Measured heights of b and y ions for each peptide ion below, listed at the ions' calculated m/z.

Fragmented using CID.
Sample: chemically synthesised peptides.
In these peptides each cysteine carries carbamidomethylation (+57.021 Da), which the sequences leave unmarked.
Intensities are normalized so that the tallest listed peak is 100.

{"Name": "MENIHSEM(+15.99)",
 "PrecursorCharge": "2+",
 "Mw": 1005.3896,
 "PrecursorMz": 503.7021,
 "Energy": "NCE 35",
 "data": [[166.053, 21, "y1"], [261.090, 40, "b2"], [295.096, 3, "y2"], [313.142, 1, "b5 2+"], [373.661, 2, "y6 2+"], [375.133, 13, "b3"], [382.128, 16, "y3"], [421.179, 4, "b7 2+"], [438.182, 5, "y7 2+"], [488.217, 9, "b4"], [519.187, 28, "y4"], [625.276, 20, "b5"], [632.271, 15, "y5"], [712.308, 6, "b6"], [746.314, 100, "y6"], [841.351, 38, "b7"], [875.356, 29, "y7"]]}

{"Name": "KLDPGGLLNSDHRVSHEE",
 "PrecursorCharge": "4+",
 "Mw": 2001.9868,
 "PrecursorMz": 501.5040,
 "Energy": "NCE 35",
 "data": [[148.060, 3, "y1"], [179.110, 1, "b3 2+"], [242.186, 1, "b2"], [251.101, 1, "y4 2+"], [252.793, 1, "y6 3+"], [256.147, 1, "b5 2+"], [277.103, 2, "y2"], [284.658, 1, "b6 2+"], [298.479, 6, "y7 3+"], [300.635, 1, "y5 2+"], [341.200, 4, "b7 2+"], [357.213, 11, "b3"], [365.832, 2, "y9 3+"], [378.685, 2, "y6 2+"], [397.742, 7, "b8 2+"], [403.846, 12, "y10 3+"], [414.162, 4, "y3"], [441.541, 45, "y11 3+"], [447.215, 26, "y7 2+"], [454.266, 4, "b4"], [454.764, 4, "b9 2+"], [468.585, 1, "b13 3+"], [479.236, 14, "y12 3+"], [501.607, 1, "b14 3+"], [504.728, 1, "y8 2+"], [511.287, 4, "b5"], [530.618, 1, "b15 3+"], [548.244, 26, "y9 2+"], [549.601, 57, "y15 3+"], [555.793, 1, "b11 2+"], [568.309, 35, "b6"], [576.304, 12, "b16 3+"], [587.943, 19, "y16 3+"], [600.262, 2, "y5"], [605.266, 100, "y10 2+"], [619.318, 34, "b17 3+"], [624.323, 1, "b12 2+"], [625.638, 17, "y17 3+"], [661.808, 94, "y11 2+"], [681.393, 52, "b7"], [702.373, 1, "b13 2+"], [718.350, 4, "y12 2+"], [746.861, 4, "y13 2+"], [751.907, 1, "b14 2+"], [756.363, 1, "y6"], [775.371, 2, "y14 2+"], [794.477, 5, "b8"], [795.423, 3, "b15 2+"], [823.898, 7, "y15 2+"], [863.953, 1, "b16 2+"], [893.422, 2, "y7"], [908.520, 1, "b9"], [995.552, 1, "b10"], [1095.481, 1, "y9"], [1110.579, 1, "b11"]]}

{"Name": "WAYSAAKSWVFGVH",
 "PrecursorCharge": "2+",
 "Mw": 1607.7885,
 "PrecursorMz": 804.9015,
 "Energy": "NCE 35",
 "data": [[255.145, 3, "y2"], [258.124, 8, "b2"], [312.167, 14, "y3"], [416.211, 4, "y7 2+"], [421.187, 10, "b3"], [433.214, 1, "b8 2+"], [459.235, 38, "y4"], [480.259, 2, "y8 2+"], [508.219, 3, "b4"], [526.253, 1, "b9 2+"], [551.296, 7, "y10 2+"], [558.303, 17, "y5"], [579.256, 8, "b5"], [594.812, 14, "y11 2+"], [649.322, 5, "b11 2+"], [650.293, 20, "b6"], [676.343, 98, "y12 2+"], [677.833, 7, "b12 2+"], [711.862, 20, "y13 2+"], [727.367, 3, "b13 2+"], [744.383, 22, "y6"], [778.388, 16, "b7"], [831.415, 66, "y7"], [865.420, 17, "b8"], [959.510, 47, "y8"], [1030.547, 52, "y9"], [1051.500, 11, "b9"], [1101.584, 27, "y10"], [1150.568, 39, "b10"], [1188.616, 37, "y11"], [1297.636, 23, "b11"], [1351.679, 14, "y12"], [1354.658, 13, "b12"], [1422.716, 2, "y13"], [1453.726, 100, "b13"]]}

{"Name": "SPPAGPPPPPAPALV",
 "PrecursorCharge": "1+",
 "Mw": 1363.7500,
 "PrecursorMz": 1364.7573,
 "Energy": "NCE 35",
 "data": [[399.260, 2, "y4"], [470.297, 1, "y5"], [507.256, 1, "b6"], [567.350, 6, "y6"], [604.309, 2, "b7"], [664.403, 33, "y7"], [701.362, 5, "b8"], [761.456, 77, "y8"], [798.414, 5, "b9"], [858.508, 80, "y9"], [895.467, 4, "b10"], [955.561, 100, "y10"], [966.504, 46, "b11"], [1012.583, 26, "y11"], [1063.557, 6, "b12"], [1083.620, 3, "y12"], [1134.594, 12, "b13"], [1180.672, 41, "y13"], [1247.678, 39, "b14"], [1277.725, 19, "y14"]]}

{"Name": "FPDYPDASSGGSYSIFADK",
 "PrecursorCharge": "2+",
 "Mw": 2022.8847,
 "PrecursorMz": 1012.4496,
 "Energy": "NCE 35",
 "data": [[333.177, 3, "y3"], [360.155, 8, "b3"], [480.245, 10, "y4"], [494.243, 1, "y9 2+"], [523.219, 17, "b4"], [566.269, 1, "y11 2+"], [593.329, 6, "y5"], [620.271, 1, "b5"], [645.304, 1, "y13 2+"], [680.361, 7, "y6"], [702.818, 1, "y14 2+"], [735.298, 14, "b6"], [751.344, 17, "y15 2+"], [806.336, 5, "b7"], [843.425, 5, "y7"], [893.368, 5, "b8"], [930.457, 6, "y8"], [938.915, 9, "y18 2+"], [987.478, 8, "y9"], [1037.421, 1, "b10"], [1044.500, 14, "y10"], [1094.443, 2, "b11"], [1131.532, 22, "y11"], [1181.475, 2, "b12"], [1218.564, 26, "y12"], [1289.601, 22, "y13"], [1344.538, 3, "b13"], [1404.628, 8, "y14"], [1431.570, 1, "b14"], [1501.681, 100, "y15"], [1544.654, 9, "b15"], [1664.744, 8, "y16"], [1691.722, 3, "b16"], [1762.760, 2, "b17"], [1779.771, 4, "y17"], [1877.786, 7, "b18"]]}

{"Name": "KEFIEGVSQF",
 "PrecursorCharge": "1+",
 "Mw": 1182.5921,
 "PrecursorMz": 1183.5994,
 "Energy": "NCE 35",
 "data": [[381.177, 1, "y3"], [405.213, 2, "b3"], [480.245, 2, "y4"], [518.297, 10, "b4"], [537.267, 1, "y5"], [647.340, 29, "b5"], [666.309, 7, "y6"], [704.361, 5, "b6"], [779.393, 5, "y7"], [803.430, 100, "b7"], [890.462, 38, "b8"], [926.462, 6, "y8"], [1018.520, 76, "b9"], [1055.504, 1, "y9"]]}

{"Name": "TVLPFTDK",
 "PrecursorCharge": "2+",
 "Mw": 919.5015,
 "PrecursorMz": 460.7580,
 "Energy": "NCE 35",
 "data": [[147.113, 1, "y1"], [201.123, 36, "b2"], [262.140, 1, "y2"], [304.158, 1, "y5 2+"], [314.207, 17, "b3"], [360.700, 8, "y6 2+"], [363.187, 1, "y3"], [410.234, 1, "y7 2+"], [411.260, 1, "b4"], [510.256, 1, "y4"], [558.329, 1, "b5"], [607.309, 42, "y5"], [659.376, 1, "b6"], [720.393, 100, "y6"], [774.403, 1, "b7"], [819.461, 1, "y7"]]}

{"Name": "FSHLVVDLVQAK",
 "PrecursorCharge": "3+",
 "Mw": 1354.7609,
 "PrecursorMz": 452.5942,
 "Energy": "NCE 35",
 "data": [[147.113, 2, "y1"], [186.587, 1, "b3 2+"], [218.150, 4, "y2"], [223.142, 4, "y4 2+"], [235.108, 1, "b2"], [243.129, 1, "b4 2+"], [279.684, 19, "y5 2+"], [292.663, 14, "b5 2+"], [337.198, 22, "y6 2+"], [342.197, 28, "b6 2+"], [346.208, 40, "y3"], [372.167, 2, "b3"], [386.732, 32, "y7 2+"], [399.711, 31, "b7 2+"], [436.266, 4, "y8 2+"], [445.277, 100, "y4"], [456.253, 2, "b8 2+"], [485.251, 5, "b4"], [492.808, 1, "y9 2+"], [505.787, 9, "b9 2+"], [558.361, 47, "y5"], [561.338, 3, "y10 2+"], [569.816, 5, "b10 2+"], [584.319, 45, "b5"], [605.335, 9, "b11 2+"], [673.388, 75, "y6"], [683.388, 26, "b6"], [772.456, 13, "y7"], [798.414, 20, "b7"], [871.525, 1, "y8"], [911.499, 11, "b8"], [984.609, 1, "y9"], [1010.567, 1, "b9"]]}

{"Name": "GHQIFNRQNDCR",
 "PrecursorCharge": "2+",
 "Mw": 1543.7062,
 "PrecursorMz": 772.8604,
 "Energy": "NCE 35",
 "data": [[323.146, 4, "b3"], [335.150, 48, "y2"], [427.225, 1, "b7 2+"], [436.230, 1, "b4"], [548.276, 1, "b9 2+"], [564.219, 1, "y4"], [583.299, 1, "b5"], [611.791, 1, "y9 2+"], [675.820, 3, "y10 2+"], [692.278, 3, "y5"], [697.342, 1, "b6"], [848.379, 1, "y6"], [853.443, 2, "b7"], [962.422, 1, "y7"], [981.501, 1, "b8"], [1095.544, 2, "b9"], [1210.571, 100, "b10"], [1222.575, 1, "y9"], [1350.633, 1, "y10"], [1370.602, 1, "b11"]]}

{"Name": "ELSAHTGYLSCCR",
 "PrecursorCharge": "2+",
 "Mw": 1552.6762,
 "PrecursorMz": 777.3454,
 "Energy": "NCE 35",
 "data": [[243.134, 1, "b2"], [330.166, 4, "b3"], [335.150, 4, "y2"], [401.203, 6, "b4"], [430.201, 3, "b8 2+"], [486.743, 10, "b9 2+"], [495.180, 6, "y3"], [530.259, 14, "b10 2+"], [538.262, 8, "b5"], [577.247, 47, "y9 2+"], [582.212, 49, "y4"], [610.274, 4, "b11 2+"], [612.766, 17, "y10 2+"], [639.310, 18, "b6"], [656.282, 58, "y11 2+"], [695.296, 49, "y5"], [696.331, 14, "b7"], [712.824, 19, "y12 2+"], [858.360, 28, "y6"], [859.394, 20, "b8"], [915.381, 87, "y7"], [972.479, 13, "b9"], [1016.429, 100, "y8"], [1153.488, 42, "y9"], [1219.541, 1, "b11"], [1224.525, 4, "y10"], [1311.557, 4, "y11"], [1379.572, 3, "b12"]]}

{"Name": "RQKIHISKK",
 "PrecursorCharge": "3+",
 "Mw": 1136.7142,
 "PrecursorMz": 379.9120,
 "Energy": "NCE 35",
 "data": [[147.113, 16, "y1"], [263.677, 10, "b4 2+"], [275.208, 4, "y2"], [285.167, 4, "b2"], [306.695, 16, "y5 2+"], [332.206, 37, "b5 2+"], [362.240, 50, "y3"], [363.237, 40, "y6 2+"], [388.748, 18, "b6 2+"], [413.262, 12, "b3"], [432.264, 15, "b7 2+"], [475.324, 21, "y4"], [491.314, 1, "y8 2+"], [496.312, 100, "b8 2+"], [526.346, 10, "b4"], [612.383, 2, "y5"], [663.405, 3, "b5"], [776.489, 2, "b6"], [863.521, 1, "b7"]]}

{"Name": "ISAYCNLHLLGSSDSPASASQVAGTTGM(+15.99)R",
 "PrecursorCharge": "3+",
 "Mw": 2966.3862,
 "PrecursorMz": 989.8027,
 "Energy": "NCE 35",
 "data": [[291.139, 1, "y5 2+"], [322.154, 2, "y2"], [379.176, 8, "y3"], [435.224, 3, "b4"], [468.732, 1, "y9 2+"], [480.223, 20, "y4"], [480.224, 20, "b8 2+"], [512.248, 7, "y10 2+"], [581.271, 11, "y5"], [591.283, 9, "y12 2+"], [593.308, 2, "b10 2+"], [595.254, 7, "b5"], [626.801, 8, "y13 2+"], [638.293, 66, "y6"], [665.335, 5, "b12 2+"], [675.328, 15, "y14 2+"], [709.297, 68, "b6"], [709.330, 68, "y7"], [718.844, 13, "y15 2+"], [766.364, 12, "b14 2+"], [776.357, 11, "y16 2+"], [808.398, 40, "y8"], [819.873, 13, "y17 2+"], [822.381, 9, "b7"], [858.406, 9, "b16 2+"], [863.389, 8, "y18 2+"], [891.900, 26, "y19 2+"], [893.925, 15, "b17 2+"], [936.457, 38, "y9"], [937.441, 37, "b18 2+"], [948.442, 23, "y20 2+"], [959.440, 44, "b8"], [1016.476, 11, "b20 2+"], [1023.489, 46, "y10"], [1072.524, 12, "b9"], [1073.513, 22, "y22 2+"], [1080.505, 38, "b21 2+"], [1094.526, 27, "y11"], [1130.039, 49, "b22 2+"], [1130.055, 49, "y23 2+"], [1165.558, 100, "b23 2+"], [1181.558, 31, "y12"], [1185.609, 31, "b10"], [1194.068, 18, "b24 2+"], [1242.630, 13, "b11"], [1244.592, 35, "b25 2+"], [1252.595, 17, "y13"], [1267.092, 6, "y25 2+"], [1323.627, 11, "b27 2+"], [1329.662, 7, "b12"], [1348.624, 6, "y26 2+"], [1349.648, 20, "y14"], [1397.145, 17, "b28 2+"], [1416.694, 5, "b13"], [1427.658, 7, "y28 2+"], [1436.680, 8, "y15"], [1531.721, 7, "b14"], [1551.707, 6, "y16"], [1618.753, 8, "b15"], [1638.739, 3, "y17"], [1715.806, 1, "b16"], [1873.875, 1, "b18"], [1895.876, 2, "y20"], [1944.912, 2, "b19"]]}

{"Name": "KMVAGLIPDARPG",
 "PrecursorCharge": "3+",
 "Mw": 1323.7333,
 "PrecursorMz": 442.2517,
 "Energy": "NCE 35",
 "data": [[173.092, 1, "y2"], [180.109, 1, "b3 2+"], [244.138, 1, "b5 2+"], [258.132, 1, "y5 2+"], [260.143, 1, "b2"], [300.681, 1, "b6 2+"], [306.659, 100, "y6 2+"], [329.193, 1, "y3"], [357.223, 23, "b7 2+"], [359.211, 1, "b3"], [363.201, 2, "y7 2+"], [400.230, 1, "y4"], [405.749, 1, "b8 2+"], [419.743, 2, "y8 2+"], [430.248, 1, "b4"], [463.262, 1, "b9 2+"], [483.772, 1, "y10 2+"], [487.270, 1, "b5"], [498.781, 1, "b10 2+"], [515.257, 2, "y5"], [533.306, 1, "y11 2+"], [576.832, 2, "b11 2+"], [598.826, 1, "y12 2+"], [600.354, 17, "b6"], [612.310, 28, "y6"], [713.438, 31, "b7"], [725.394, 1, "y7"], [925.518, 1, "b9"]]}